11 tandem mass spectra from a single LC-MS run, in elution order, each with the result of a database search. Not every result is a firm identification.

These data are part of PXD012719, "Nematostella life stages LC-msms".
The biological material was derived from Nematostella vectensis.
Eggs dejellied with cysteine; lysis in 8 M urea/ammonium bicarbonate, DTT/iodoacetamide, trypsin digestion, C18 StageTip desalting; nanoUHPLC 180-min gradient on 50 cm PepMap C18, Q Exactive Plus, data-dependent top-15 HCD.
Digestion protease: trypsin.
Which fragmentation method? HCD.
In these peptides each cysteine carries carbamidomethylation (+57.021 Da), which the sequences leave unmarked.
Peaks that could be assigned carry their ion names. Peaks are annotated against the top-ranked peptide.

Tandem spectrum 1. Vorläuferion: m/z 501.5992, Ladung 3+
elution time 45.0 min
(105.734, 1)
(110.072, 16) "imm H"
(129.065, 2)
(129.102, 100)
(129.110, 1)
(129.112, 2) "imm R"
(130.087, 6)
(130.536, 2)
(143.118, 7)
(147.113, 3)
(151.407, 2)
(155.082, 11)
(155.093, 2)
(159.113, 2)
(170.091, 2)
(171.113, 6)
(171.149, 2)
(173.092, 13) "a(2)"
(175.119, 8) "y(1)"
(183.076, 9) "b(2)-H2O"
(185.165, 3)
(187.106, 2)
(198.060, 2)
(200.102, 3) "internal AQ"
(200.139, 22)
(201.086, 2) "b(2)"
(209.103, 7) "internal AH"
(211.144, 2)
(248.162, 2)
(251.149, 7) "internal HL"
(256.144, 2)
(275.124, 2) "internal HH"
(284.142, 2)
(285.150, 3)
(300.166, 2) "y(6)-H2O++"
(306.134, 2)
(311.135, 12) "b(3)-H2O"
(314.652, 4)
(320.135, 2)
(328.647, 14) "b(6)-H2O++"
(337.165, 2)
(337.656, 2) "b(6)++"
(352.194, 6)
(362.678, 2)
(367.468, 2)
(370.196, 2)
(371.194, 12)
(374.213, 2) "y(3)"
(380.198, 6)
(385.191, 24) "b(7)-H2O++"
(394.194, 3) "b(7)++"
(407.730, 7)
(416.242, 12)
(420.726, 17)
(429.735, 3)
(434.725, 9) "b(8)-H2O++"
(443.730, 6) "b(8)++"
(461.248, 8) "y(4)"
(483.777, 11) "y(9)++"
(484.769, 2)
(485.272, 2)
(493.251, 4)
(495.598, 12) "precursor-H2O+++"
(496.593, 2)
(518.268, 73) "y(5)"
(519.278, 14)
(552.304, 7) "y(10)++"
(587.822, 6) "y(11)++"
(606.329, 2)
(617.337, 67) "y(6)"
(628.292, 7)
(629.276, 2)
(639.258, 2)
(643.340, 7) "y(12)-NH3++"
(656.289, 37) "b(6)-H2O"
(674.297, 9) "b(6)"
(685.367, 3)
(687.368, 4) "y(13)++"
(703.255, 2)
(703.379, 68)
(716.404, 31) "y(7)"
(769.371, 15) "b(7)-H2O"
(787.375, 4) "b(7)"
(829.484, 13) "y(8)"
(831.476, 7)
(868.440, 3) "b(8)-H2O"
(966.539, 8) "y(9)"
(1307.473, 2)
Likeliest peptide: EAQAHHLVVGSQAR
Match confidence: 0.99
Modifications: none | Theoretical neutral mass: 1501.7750 Da | Precursor mass error: +0.5 ppm | Protein's organism: Nematostella vectensis | Measured neutral mass: 1501.776 Da | Order not shown by the fragments: Q12-A13

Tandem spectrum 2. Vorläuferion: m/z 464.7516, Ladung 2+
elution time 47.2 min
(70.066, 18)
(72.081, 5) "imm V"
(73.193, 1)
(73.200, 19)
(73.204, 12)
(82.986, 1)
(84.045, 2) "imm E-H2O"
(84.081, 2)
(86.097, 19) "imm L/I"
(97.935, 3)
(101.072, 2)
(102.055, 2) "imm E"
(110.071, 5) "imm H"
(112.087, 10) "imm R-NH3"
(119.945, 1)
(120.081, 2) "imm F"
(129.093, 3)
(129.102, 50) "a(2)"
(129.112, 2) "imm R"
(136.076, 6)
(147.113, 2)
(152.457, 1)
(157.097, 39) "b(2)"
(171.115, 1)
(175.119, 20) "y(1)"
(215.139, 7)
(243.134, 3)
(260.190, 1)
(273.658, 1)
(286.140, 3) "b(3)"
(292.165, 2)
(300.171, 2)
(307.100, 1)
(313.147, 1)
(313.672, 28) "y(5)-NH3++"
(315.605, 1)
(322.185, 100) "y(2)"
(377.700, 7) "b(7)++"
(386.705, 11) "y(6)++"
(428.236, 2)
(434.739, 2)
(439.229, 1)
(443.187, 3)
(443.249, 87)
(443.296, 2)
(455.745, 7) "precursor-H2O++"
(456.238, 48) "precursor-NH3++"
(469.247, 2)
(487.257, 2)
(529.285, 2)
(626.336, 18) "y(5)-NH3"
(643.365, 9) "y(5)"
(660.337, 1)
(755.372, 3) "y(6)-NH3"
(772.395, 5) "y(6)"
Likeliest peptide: GVEAHLFR
Match confidence: 0.65
Measured neutral mass: 927.489 Da

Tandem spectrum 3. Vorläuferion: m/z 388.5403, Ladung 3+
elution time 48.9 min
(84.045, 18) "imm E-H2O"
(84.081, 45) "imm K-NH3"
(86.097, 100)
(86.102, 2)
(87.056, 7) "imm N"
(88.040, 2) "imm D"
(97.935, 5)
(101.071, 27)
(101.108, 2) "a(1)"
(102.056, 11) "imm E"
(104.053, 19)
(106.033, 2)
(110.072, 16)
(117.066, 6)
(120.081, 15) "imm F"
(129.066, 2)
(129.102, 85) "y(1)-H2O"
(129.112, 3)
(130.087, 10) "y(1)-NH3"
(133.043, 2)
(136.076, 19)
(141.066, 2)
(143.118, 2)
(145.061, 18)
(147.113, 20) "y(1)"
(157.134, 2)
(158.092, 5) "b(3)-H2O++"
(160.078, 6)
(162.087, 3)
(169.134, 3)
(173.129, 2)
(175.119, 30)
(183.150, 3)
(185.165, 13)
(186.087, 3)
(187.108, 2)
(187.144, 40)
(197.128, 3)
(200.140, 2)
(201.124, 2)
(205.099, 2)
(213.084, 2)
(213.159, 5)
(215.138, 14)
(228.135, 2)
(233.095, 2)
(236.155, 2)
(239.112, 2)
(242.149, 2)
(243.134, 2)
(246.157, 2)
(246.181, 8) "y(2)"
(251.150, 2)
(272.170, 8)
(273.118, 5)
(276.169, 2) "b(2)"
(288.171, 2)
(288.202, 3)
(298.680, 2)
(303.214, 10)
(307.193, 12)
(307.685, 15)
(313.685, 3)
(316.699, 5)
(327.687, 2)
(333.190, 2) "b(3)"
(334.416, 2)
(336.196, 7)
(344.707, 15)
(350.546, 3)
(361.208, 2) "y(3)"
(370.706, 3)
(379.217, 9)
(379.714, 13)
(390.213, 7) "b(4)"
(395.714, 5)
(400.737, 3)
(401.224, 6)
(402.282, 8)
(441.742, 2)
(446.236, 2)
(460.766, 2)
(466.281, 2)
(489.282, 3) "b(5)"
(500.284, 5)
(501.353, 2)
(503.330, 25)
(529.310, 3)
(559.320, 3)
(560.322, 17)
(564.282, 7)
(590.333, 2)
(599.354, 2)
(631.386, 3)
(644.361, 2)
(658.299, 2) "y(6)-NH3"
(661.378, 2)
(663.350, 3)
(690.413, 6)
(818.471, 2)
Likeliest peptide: KFGGVNAEDVK
Match confidence: 0.90
Modifications: none | Theoretical neutral mass: 1162.5982 Da | Precursor mass error: +0.7 ppm | Protein's organism: Nematostella vectensis | Measured neutral mass: 1162.599 Da | Order not shown by the fragments: K1-F2, N6-E8

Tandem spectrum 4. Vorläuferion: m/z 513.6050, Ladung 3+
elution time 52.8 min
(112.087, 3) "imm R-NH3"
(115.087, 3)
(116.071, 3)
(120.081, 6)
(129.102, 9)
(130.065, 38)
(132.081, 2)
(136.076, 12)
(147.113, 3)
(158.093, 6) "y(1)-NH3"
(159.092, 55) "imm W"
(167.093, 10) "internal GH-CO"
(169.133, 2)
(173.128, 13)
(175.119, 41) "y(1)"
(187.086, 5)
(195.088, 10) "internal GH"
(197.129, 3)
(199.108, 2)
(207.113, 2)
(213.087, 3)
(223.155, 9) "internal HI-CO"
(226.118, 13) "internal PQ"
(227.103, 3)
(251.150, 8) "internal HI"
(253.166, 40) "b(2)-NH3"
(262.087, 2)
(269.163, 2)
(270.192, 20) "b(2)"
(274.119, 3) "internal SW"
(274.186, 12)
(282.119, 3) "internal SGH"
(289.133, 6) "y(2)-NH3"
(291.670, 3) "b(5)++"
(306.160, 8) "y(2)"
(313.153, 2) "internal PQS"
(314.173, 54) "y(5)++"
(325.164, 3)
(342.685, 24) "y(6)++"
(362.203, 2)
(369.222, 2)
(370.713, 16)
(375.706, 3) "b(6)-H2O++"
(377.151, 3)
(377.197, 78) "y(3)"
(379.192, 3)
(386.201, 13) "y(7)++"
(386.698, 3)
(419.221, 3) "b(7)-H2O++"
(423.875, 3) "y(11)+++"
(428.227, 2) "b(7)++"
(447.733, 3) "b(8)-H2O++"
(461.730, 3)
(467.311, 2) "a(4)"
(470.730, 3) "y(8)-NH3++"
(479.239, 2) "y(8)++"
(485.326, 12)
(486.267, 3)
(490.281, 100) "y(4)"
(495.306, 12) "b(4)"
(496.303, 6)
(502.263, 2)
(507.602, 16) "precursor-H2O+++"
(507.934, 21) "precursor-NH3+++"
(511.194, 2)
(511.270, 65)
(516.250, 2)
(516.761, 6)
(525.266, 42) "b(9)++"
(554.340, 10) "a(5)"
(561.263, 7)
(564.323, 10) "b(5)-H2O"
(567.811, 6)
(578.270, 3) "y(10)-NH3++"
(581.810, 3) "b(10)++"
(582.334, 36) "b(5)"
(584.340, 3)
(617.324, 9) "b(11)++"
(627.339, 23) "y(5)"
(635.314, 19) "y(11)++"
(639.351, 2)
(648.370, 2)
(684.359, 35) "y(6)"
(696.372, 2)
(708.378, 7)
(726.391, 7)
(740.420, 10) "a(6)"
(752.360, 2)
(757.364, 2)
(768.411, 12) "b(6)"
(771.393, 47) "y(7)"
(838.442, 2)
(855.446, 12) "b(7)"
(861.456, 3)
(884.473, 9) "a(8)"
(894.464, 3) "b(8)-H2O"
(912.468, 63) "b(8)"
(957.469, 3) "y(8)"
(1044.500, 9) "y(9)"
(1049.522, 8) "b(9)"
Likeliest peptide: IRPQSWSGHIAMR
Match confidence: 0.99
Modifications: none | Theoretical neutral mass: 1537.7936 Da | Precursor mass error: -0.3 ppm | Measured neutral mass: 1537.793 Da | Order not shown by the fragments: I1-R2, P3-Q4

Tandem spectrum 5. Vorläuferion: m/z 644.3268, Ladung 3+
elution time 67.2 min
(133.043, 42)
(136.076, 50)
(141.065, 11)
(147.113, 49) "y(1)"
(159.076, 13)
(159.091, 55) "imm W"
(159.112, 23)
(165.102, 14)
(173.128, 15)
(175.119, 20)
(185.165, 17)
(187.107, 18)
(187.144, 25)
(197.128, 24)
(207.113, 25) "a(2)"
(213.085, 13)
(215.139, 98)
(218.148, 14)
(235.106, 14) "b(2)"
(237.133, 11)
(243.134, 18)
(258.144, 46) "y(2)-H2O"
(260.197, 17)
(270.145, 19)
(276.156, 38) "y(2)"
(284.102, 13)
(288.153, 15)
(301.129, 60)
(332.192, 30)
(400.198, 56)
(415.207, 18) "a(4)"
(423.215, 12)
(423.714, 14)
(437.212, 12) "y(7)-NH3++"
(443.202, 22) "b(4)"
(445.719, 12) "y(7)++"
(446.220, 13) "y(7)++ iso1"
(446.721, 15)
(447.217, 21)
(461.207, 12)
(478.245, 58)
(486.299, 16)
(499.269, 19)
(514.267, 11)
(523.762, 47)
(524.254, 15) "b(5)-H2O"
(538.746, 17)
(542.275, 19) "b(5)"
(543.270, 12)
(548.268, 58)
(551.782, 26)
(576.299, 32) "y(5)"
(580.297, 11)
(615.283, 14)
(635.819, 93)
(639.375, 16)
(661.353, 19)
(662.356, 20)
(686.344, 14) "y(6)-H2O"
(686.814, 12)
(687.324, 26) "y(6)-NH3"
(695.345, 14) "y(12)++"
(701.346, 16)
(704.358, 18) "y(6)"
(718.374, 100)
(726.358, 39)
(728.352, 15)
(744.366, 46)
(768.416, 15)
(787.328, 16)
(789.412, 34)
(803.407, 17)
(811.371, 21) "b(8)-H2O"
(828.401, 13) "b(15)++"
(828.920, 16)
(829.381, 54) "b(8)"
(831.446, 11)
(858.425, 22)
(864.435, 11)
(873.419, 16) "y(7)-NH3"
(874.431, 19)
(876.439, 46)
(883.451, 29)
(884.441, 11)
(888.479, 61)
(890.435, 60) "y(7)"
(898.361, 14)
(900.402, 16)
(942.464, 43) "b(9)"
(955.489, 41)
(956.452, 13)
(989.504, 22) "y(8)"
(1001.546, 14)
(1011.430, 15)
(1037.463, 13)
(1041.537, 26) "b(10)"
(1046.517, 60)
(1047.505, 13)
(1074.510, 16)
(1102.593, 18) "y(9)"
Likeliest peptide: SFAHVGTEIVWQGKDEK
Match confidence: 0.99
Modifications: none | Theoretical neutral mass: 1929.9585 Da | Precursor mass error: +0.0 ppm | Protein's organism: Nematostella vectensis | Measured neutral mass: 1929.959 Da | Order not shown by the fragments: S1-F2, A3-H4, G6-E8, G13-D15
Looks chimeric with: YHVVSGTFCSAGLTDNAK (3+, m/z 642.97): y(2) (218.148), b(2) (301.129), y(3) (332.192), b(3) (400.198), y(4) (447.217), b(4) (499.269), y(5) (548.268), y(6) (661.353), y(7) (718.374), b(7) (744.366), y(8) (789.412), y(9) (876.439)

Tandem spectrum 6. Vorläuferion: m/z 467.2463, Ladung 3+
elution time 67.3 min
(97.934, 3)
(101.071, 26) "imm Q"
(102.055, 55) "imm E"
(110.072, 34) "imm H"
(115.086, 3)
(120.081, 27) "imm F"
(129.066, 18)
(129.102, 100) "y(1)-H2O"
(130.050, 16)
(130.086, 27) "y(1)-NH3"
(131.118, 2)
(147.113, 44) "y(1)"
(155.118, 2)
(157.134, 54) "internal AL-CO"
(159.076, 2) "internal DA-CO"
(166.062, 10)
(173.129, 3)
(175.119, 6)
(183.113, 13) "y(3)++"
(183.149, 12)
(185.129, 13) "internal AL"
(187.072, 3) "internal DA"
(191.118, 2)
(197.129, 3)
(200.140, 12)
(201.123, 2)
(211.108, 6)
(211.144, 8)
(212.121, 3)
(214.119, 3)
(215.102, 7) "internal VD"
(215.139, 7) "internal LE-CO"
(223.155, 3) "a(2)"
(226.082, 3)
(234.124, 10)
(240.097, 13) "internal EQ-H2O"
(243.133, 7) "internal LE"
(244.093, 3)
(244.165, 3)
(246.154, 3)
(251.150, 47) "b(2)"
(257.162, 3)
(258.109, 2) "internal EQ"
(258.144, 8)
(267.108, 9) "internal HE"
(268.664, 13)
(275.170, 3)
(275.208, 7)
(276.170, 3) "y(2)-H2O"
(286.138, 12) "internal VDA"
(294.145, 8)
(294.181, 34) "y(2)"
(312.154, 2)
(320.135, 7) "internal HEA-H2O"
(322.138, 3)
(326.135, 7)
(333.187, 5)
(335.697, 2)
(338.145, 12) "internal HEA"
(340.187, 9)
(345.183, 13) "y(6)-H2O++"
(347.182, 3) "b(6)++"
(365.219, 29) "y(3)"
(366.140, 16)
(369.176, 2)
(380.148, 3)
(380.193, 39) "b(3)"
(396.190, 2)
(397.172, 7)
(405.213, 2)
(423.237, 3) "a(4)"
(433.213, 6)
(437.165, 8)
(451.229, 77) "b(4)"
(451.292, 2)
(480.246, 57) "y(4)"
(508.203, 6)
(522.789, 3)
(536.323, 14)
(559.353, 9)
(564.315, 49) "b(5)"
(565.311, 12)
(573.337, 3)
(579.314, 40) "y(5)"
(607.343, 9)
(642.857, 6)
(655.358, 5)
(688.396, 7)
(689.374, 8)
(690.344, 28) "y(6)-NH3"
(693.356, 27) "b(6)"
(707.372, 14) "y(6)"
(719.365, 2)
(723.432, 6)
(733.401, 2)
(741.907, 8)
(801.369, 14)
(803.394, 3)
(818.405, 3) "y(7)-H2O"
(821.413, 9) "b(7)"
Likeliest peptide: IHEALEQVDAFK
Match confidence: 0.99
Modifications: none | Theoretical neutral mass: 1398.7143 Da | Precursor mass error: +2.0 ppm | Protein's organism: Nematostella vectensis | Measured neutral mass: 1398.717 Da | Order not shown by the fragments: I1-H2

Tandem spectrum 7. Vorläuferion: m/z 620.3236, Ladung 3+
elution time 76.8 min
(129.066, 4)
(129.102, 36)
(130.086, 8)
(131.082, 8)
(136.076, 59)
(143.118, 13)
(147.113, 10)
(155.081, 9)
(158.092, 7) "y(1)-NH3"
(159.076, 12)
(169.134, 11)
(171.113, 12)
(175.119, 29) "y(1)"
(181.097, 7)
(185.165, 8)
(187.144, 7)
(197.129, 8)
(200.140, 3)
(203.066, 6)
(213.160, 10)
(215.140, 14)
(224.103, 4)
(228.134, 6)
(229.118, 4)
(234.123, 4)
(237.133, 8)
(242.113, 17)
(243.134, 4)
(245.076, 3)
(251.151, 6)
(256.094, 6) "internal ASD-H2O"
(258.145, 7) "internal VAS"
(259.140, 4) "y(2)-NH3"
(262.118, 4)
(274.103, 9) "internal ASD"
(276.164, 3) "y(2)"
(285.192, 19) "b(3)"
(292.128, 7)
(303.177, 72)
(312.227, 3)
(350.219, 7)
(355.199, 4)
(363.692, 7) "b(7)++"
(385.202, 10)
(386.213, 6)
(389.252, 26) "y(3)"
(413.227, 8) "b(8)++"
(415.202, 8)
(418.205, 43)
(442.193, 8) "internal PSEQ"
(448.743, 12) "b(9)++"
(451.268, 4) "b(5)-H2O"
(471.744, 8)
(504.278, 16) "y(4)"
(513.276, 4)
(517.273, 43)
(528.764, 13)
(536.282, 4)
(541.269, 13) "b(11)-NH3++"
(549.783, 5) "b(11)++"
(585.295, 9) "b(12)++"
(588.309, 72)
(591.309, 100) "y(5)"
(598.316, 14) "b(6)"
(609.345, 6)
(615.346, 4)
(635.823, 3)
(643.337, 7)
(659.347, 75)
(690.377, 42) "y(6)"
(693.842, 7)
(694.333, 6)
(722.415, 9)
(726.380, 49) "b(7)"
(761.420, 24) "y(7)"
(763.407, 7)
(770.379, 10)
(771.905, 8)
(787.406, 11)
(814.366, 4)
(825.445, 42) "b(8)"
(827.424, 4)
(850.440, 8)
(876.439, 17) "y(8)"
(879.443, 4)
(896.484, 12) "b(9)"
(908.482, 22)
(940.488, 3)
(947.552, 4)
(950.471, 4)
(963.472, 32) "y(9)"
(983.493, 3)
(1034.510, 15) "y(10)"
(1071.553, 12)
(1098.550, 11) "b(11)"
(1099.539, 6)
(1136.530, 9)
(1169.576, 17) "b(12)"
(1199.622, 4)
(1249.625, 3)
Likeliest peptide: KGVPSEQVASDAVSDLTR
Match confidence: 0.99
Modifications: none | Theoretical neutral mass: 1857.9432 Da | Precursor mass error: +3.1 ppm | Protein's organism: Nematostella vectensis | Measured neutral mass: 1857.949 Da | Order not shown by the fragments: K1-V3, P4-E6

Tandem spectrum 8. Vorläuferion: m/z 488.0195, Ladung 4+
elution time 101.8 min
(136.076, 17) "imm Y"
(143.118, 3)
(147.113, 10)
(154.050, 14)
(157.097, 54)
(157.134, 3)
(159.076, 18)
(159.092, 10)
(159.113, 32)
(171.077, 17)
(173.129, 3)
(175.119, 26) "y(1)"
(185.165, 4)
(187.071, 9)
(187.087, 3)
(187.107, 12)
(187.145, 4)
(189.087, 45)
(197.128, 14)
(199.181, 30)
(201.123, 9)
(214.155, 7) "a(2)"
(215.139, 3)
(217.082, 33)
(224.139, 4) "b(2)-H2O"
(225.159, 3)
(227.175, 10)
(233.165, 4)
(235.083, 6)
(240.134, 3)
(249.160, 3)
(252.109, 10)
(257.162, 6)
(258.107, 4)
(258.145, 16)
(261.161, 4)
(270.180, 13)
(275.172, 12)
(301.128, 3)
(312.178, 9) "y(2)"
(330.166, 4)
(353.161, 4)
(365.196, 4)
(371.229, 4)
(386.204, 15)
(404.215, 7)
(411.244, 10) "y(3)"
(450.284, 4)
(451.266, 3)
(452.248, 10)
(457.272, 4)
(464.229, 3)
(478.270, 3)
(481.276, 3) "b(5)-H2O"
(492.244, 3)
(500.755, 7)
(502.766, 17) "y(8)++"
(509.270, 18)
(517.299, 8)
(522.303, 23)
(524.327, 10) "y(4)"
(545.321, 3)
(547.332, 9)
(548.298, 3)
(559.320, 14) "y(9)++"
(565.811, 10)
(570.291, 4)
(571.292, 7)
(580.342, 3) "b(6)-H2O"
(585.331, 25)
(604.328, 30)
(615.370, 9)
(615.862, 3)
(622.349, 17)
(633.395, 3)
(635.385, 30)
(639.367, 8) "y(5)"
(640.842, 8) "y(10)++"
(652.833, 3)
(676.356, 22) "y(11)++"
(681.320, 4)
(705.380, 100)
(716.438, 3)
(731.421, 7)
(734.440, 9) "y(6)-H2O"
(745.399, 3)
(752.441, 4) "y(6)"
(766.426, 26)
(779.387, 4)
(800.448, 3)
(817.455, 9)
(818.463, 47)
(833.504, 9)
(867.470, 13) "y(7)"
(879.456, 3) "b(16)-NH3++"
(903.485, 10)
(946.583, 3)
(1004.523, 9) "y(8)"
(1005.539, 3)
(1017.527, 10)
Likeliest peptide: QLVSAVAYLHDLDIVHR
Match confidence: 0.99
Modifications: none | Theoretical neutral mass: 1948.0530 Da | Precursor mass error: -2.1 ppm | Protein's organism: Nematostella vectensis | Measured neutral mass: 1948.049 Da | Order not shown by the fragments: Q1-V6

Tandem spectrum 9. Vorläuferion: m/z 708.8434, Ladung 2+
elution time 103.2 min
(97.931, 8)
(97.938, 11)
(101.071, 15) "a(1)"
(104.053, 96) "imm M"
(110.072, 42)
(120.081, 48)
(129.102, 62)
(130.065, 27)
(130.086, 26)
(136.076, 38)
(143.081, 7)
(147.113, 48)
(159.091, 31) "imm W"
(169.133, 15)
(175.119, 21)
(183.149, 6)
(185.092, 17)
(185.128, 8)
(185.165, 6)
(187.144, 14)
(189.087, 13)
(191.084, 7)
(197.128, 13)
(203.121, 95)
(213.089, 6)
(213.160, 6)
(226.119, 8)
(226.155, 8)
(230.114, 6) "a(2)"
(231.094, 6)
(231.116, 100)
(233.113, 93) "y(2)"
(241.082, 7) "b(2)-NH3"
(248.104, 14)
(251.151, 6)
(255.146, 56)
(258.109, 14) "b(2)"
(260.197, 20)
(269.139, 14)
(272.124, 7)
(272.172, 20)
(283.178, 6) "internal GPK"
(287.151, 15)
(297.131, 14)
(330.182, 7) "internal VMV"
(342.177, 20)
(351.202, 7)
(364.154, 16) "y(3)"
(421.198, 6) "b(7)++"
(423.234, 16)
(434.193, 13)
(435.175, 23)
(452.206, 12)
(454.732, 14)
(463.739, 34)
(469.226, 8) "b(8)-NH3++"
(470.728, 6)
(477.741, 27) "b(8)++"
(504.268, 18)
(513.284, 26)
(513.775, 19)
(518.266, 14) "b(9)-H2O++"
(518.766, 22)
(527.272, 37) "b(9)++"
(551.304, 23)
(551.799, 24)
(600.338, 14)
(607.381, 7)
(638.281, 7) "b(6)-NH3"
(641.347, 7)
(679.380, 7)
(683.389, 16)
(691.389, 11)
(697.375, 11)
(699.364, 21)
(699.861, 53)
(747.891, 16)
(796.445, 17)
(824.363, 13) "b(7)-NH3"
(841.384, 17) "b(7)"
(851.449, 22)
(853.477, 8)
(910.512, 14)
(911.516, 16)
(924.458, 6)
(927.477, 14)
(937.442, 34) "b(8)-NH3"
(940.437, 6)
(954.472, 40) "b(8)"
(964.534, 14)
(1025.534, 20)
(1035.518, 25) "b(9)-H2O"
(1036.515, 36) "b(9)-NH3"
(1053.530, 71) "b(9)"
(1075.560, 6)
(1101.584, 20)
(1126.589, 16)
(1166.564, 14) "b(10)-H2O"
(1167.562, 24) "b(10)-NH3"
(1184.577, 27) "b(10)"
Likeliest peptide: QEGPKDWIVMVD
Match confidence: 0.90
Modifications: none | Theoretical neutral mass: 1415.6755 Da | Precursor mass error: -2.3 ppm | Protein's organism: Nematostella vectensis | Measured neutral mass: 1415.672 Da | Order not shown by the fragments: Q1-E2, G3-W7, V11-D12

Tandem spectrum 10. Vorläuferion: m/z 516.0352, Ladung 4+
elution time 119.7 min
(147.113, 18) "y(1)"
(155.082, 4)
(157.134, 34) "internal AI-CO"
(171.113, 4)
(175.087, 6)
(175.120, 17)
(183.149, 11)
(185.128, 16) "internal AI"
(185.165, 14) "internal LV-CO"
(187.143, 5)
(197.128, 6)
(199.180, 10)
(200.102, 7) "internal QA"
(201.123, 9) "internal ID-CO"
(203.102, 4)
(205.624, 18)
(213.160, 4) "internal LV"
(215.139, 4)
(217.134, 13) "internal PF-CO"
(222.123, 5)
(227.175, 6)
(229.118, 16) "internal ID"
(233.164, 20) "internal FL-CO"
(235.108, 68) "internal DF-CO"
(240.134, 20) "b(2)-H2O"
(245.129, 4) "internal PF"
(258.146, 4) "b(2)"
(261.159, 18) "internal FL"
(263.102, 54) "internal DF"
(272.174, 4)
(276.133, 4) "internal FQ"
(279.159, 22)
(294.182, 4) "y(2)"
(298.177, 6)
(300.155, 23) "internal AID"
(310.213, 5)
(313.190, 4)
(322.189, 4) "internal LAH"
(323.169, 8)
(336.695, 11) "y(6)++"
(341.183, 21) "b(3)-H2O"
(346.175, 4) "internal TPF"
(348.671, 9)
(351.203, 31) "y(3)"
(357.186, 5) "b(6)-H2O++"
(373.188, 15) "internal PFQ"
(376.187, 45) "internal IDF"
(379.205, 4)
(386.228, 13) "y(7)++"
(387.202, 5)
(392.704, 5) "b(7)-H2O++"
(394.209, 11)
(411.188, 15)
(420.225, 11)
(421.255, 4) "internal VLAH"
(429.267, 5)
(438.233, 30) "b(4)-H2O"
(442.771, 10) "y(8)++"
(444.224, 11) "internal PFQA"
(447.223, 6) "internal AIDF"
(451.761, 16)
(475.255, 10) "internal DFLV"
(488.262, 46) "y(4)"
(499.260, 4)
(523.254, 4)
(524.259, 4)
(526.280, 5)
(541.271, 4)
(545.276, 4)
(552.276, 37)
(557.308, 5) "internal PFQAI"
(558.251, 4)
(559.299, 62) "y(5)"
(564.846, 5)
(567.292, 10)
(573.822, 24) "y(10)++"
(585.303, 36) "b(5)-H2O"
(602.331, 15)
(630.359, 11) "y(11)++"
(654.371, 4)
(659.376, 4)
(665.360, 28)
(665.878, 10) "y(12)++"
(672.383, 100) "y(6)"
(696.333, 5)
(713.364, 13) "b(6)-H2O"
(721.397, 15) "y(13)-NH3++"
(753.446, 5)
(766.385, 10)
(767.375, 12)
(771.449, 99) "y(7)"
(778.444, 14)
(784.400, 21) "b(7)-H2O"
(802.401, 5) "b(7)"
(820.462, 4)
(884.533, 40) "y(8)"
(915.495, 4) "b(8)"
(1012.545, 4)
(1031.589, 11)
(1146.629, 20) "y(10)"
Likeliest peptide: EKTPFQAIDFLVLAHGFK
Match confidence: 0.99
Modifications: none | Theoretical neutral mass: 2060.1095 Da | Precursor mass error: +1.1 ppm | Protein's organism: Nematostella vectensis | Measured neutral mass: 2060.112 Da | Order not shown by the fragments: E1-K2, T3-Q6, D9-F10
Looks chimeric with: TTIILTQLIGNYAK (3+, m/z 516.97): b(2) (203.102), b(4) (429.267), y(5) (552.276), y(6) (665.360), y(7) (778.444)

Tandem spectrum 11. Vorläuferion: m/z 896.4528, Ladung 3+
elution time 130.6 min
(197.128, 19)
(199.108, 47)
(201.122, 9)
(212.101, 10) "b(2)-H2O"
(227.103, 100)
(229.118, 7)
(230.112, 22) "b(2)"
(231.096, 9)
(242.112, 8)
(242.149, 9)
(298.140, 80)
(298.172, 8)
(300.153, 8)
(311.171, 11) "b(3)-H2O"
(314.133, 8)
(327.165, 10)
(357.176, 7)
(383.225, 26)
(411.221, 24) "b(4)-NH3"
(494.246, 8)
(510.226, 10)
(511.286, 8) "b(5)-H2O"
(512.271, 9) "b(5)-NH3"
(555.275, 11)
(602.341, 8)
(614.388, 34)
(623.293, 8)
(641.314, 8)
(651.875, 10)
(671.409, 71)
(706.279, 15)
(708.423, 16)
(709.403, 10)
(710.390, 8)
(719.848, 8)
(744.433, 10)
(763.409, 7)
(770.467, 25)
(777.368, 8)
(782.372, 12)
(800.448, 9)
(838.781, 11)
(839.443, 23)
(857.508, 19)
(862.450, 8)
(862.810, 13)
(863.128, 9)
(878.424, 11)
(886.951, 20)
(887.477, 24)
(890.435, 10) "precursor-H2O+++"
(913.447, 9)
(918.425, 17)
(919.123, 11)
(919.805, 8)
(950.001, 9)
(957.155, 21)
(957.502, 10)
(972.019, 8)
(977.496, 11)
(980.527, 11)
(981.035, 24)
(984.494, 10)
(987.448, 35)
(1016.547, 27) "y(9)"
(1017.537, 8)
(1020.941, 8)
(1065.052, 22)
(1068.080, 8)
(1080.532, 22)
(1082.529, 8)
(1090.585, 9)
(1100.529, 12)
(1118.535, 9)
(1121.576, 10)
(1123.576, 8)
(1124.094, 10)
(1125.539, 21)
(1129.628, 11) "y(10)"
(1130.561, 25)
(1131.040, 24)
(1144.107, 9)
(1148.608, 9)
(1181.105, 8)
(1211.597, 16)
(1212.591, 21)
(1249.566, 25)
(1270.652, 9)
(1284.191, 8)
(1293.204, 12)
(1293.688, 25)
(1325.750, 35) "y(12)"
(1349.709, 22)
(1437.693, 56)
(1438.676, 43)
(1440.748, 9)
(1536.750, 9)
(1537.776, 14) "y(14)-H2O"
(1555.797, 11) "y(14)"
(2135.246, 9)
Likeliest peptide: QTVVTCGSDALDDPVLEAIEEAVKK
Match confidence: 0.90
Modifications: only the fixed ones | Theoretical neutral mass: 2686.3371 Da | Precursor mass error: -0.2 ppm | Protein's organism: Nematostella vectensis | Measured neutral mass: 2686.337 Da | Order not shown by the fragments: Q1-T2, V3-L11, P14-V15, E17-K25